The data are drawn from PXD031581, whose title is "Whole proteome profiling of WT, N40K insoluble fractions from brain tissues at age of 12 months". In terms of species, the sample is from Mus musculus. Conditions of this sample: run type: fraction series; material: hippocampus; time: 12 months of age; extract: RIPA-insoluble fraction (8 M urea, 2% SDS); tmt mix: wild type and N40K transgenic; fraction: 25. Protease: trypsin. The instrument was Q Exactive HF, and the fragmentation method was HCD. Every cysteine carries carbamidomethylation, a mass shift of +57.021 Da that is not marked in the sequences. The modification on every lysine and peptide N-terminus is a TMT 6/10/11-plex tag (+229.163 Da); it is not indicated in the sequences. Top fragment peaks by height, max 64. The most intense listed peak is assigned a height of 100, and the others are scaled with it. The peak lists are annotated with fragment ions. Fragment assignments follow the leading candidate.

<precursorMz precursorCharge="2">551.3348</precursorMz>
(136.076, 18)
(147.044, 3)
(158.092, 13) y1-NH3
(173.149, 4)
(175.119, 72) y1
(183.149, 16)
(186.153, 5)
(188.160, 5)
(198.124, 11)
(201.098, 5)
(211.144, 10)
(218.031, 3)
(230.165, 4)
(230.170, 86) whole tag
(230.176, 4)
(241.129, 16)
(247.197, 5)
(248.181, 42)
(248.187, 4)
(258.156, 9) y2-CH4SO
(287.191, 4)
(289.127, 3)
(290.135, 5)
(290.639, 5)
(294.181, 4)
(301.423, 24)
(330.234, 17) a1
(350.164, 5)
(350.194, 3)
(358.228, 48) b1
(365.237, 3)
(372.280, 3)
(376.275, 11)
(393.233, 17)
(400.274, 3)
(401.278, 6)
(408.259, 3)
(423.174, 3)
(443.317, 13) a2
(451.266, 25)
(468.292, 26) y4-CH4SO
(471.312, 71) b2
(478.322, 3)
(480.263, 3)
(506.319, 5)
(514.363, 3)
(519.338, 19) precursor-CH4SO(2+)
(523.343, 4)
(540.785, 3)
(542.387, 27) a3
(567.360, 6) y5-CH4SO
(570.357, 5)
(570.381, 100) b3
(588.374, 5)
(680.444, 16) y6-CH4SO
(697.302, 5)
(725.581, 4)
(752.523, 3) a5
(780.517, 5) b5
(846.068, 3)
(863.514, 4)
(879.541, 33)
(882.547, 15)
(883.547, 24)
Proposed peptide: QLVPLM(ox)R (probable, 95%)
Modified residues: oxidation on M6; Formula: C46[13C]4H89N12[15N]O12S; Protein: Protein furry homolog (Fry, E9Q8I9); Position in protein: 970-976; Taxon: Mus musculus; Stretches of unproven order: P4-L5